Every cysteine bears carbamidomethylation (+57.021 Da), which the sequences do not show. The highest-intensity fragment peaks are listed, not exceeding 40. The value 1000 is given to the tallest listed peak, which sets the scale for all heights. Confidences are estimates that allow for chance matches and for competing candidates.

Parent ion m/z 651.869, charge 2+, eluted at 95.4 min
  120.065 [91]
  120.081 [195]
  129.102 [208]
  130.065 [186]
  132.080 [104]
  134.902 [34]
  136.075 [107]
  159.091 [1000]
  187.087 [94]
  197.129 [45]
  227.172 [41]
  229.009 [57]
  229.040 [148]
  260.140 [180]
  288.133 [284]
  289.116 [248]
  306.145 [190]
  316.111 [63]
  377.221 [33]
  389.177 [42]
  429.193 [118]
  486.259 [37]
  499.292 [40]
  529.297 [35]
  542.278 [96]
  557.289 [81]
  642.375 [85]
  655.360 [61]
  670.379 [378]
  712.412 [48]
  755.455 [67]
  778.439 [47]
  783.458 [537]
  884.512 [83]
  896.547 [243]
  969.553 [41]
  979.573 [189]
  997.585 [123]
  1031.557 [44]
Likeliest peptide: KIDEAILITWT 99%
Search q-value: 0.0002 | Source protein: Hexokinase-1 (HK1, P19367) | Position in protein: 162-172 | Residues the ladder does not order: K1-E4
Matched peaks: 159.091 -> imm W; 783.458 -> b7; 670.379 -> b6; 288.133 -> y2-H2O; 896.547 -> b8; 306.145 -> y2; 979.573 -> b9-H2O; 997.585 -> b9; 120.065 -> y1; 557.289 -> b5; 316.111 -> internal DEA; 389.177 -> y3-H2O; 499.292 -> b9++; 486.259 -> b4; 529.297 -> a5

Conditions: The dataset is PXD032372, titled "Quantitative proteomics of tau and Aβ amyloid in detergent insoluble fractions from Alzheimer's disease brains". Taxon: Homo sapiens. The sample: material: frontal cortex; clinical group: Alzheimer's disease. Cleaved with Lys-N. Fragment spectra were generated by HCD and measured on Orbitrap Eclipse.